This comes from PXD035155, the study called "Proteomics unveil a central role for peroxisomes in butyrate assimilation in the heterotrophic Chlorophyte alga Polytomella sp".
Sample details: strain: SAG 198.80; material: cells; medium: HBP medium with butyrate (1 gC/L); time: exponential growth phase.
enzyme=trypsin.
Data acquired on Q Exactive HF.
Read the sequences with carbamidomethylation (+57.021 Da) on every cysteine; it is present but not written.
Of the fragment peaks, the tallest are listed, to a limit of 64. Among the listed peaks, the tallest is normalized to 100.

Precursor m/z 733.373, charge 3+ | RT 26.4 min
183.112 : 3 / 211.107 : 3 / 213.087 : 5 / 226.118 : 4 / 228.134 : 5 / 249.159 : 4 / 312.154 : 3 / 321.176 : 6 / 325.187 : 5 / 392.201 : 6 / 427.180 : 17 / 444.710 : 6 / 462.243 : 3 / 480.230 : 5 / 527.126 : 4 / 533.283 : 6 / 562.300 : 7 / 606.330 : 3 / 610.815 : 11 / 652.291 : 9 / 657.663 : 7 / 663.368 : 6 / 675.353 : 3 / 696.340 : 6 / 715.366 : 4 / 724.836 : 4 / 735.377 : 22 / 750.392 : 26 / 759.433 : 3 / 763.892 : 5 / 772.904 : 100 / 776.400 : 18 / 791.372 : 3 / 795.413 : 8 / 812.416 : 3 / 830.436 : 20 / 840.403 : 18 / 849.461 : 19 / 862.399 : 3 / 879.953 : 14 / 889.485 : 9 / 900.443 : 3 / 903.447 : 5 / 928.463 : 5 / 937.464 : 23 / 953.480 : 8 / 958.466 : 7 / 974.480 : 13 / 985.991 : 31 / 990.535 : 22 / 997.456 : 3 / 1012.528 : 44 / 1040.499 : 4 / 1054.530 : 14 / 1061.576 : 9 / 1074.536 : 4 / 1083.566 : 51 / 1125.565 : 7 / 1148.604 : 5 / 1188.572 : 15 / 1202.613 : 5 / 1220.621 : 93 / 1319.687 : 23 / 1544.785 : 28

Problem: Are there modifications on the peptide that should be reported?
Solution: None.

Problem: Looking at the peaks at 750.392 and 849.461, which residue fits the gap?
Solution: The separation is 99.069, consistent with valine (V) at residue mass 99.068.

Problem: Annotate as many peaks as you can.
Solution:
211.107 b(2)-NH3
213.087 internal-PD
226.118 internal-PQ
228.134 b(2)
312.154 internal-PDV
321.176 y(3)
325.187 b(3)
427.180 internal-PDVD
462.243 internal-PQVH
533.283 y(11)-H2O++
610.815 y(12)++
652.291 internal-PDVDPQ
657.663 y(19)+++
663.368 y(7)
696.340 internal-PQVHAY
715.366 y(14)-H2O++
750.392 y(8)
763.892 y(15)-H2O++
772.904 y(15)++
849.461 y(9)
862.399 b(8)-NH3
879.953 y(17)++
928.463 y(18)-H2O++
937.464 y(18)++
974.480 b(19)-NH3++
985.991 y(19)++
1012.528 y(10)
1083.566 y(11)
1202.613 y(12)-H2O
1220.621 y(12)
1319.687 y(13)

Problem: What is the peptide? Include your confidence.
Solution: {"INPDVDPQVHAYVSTGLASSK": "99%"}